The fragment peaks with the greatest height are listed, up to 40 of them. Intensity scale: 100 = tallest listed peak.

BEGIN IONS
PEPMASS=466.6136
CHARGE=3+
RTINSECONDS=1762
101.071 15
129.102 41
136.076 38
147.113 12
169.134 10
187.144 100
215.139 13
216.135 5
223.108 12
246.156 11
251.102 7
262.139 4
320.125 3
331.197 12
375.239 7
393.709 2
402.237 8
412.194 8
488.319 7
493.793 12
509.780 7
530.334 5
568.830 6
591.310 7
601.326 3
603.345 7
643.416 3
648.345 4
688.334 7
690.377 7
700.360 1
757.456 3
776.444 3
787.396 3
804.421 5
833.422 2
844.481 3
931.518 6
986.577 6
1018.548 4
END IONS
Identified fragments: y5 (648.345); y6 (776.444); y8 (986.577); y8++ (493.793); b2 (216.135); b5-H2O++ (246.156); imm(Q) (101.071)
Candidates, best first:
  SKPVPLKQFTPR	0.90
Precursor error: -0.1 ppm
Intensity explained: 13%
Cleavages seen: 4 of 11
Source protein: Nucleolar protein 14 (Nop14, Q8R3N1)
Location: 761-772
Order taken from the database: S1-K2, P3-V4, P5-L6, Q8-R12
Probable second peptide in the scan: TIYSSSNLKAPSK [z=3] - y1 (147.113); b2 (215.139); y3 (331.197); y4 (402.237); y5 (530.334); y6 (643.416); y7 (757.456); y9 (931.518); y10 (1018.548)

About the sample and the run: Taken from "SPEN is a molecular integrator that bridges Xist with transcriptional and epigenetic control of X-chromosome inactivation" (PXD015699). Sample origin: Mus musculus. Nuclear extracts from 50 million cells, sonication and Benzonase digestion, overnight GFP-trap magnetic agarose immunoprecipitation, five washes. Conditions of this sample: material: nuclear extract; extract: GFP-trap immunoprecipitate. Digestion of the proteins employed trypsin. Fragmentation by HCD; spectra measured on Q Exactive HF-X.